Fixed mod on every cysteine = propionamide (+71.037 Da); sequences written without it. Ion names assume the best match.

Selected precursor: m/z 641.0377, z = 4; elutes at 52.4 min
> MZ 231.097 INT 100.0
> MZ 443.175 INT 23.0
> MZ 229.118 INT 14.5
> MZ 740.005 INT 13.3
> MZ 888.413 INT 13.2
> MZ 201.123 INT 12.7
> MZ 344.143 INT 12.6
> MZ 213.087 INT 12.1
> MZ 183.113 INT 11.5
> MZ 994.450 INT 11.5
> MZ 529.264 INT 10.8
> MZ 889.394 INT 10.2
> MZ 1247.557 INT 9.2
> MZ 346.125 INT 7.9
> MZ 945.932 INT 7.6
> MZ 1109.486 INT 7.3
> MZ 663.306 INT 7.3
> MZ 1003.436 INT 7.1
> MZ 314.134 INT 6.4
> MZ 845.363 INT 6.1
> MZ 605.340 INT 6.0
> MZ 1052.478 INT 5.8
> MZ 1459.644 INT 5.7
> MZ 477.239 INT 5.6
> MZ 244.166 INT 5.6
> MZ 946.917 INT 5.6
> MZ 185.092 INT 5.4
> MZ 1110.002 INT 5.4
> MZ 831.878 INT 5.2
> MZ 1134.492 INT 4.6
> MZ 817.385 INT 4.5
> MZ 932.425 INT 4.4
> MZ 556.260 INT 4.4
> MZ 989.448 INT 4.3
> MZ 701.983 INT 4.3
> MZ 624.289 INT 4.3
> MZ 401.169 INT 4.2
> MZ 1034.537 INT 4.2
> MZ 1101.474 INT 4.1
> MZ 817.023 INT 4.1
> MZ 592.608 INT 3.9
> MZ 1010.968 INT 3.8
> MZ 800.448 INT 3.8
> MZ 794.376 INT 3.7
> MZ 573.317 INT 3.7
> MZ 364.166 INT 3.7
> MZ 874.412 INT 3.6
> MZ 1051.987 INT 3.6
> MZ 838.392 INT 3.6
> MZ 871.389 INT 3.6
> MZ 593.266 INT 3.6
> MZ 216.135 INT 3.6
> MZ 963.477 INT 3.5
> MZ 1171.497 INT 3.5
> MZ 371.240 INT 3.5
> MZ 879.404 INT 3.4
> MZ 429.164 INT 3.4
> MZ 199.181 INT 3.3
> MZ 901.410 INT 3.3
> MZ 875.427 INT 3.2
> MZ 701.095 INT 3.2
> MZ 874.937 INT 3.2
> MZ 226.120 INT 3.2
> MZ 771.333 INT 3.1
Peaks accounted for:
  201.12 a_2
  213.09 y_2-H2O
  216.14 internal SK
  229.12 b_2
  231.10 y_2
  314.13 internal DPT
  344.14 b_3
  346.13 y_3
  443.18 y_4
  529.26 internal PTDSK
  556.26 y_5
  740.01 y_19 3+
  771.33 internal PEDWDK
  845.36 y_14 2+
  901.41 y_8-H2O
  994.45 b_17-H2O 2+
  1003.44 b_17 2+
  1109.49 y_19 2+
Suggested sequence: IDDPTDSKPEDWDKPEHIPDPD
Certainty: good, 90%
Mods: none
Formula: C111H161N27O43
Precursor error: -1.0 ppm
Share of listed intensity explained: 53%
Source protein: Calreticulin (CALR, P52193)
Neutral mass: 2560.122 Da
Order not fixed by the main ion series: I1-D2, P4-K8, P9-H17, P21-D22

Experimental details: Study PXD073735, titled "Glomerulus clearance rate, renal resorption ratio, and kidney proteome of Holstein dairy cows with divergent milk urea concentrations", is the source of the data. The sample originates from Bos taurus. Proteolysis: trypsin. Spectrometer: Q Exactive HF.